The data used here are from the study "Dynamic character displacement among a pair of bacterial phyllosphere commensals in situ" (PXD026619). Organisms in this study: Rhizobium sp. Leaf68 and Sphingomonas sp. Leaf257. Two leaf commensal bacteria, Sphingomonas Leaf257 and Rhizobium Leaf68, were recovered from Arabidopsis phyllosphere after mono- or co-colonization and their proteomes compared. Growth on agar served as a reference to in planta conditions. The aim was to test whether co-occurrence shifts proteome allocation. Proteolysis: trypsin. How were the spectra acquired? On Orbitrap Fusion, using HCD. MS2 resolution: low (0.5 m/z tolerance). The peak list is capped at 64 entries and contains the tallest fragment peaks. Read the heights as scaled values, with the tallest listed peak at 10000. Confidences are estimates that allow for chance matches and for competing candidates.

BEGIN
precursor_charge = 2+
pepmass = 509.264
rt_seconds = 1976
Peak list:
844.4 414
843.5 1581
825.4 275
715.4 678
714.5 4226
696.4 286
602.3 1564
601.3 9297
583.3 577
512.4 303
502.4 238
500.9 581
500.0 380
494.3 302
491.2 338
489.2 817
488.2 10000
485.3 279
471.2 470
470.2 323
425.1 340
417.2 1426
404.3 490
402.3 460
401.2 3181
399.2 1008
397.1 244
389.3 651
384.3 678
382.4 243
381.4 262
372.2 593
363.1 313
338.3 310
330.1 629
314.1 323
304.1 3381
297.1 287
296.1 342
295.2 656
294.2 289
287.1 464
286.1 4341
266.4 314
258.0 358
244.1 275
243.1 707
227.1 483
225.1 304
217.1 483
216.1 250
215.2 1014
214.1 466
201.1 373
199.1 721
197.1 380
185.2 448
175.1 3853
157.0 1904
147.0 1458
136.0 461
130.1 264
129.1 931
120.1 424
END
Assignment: SSELLSPER
Probability correct: 99%
PTMs: none; Calculated mass: 1016.5138 Da; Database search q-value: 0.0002; Order not fixed by the main ion series: P7-R9
Ion assignments: 401.2 is y3, 488.2 is y4, 601.3 is y5, 714.5 is y6, 843.5 is y7, 417.2 is b4, 384.3 is y3-NH3, 470.2 is y4-H2O, 471.2 is y4-NH3, 583.3 is y5-H2O, 157.0 is b2-H2O, 286.1 is b3-H2O, 399.2 is b4-H2O, 512.4 is b5-H2O, 147.0 is a2, 175.1 is b2 or y1, 304.1 is b3 or y2, 402.3 is y3 isotope, 489.2 is y4 isotope, 602.3 is y5 isotope, 715.4 is y6 isotope, 844.4 is y7 isotope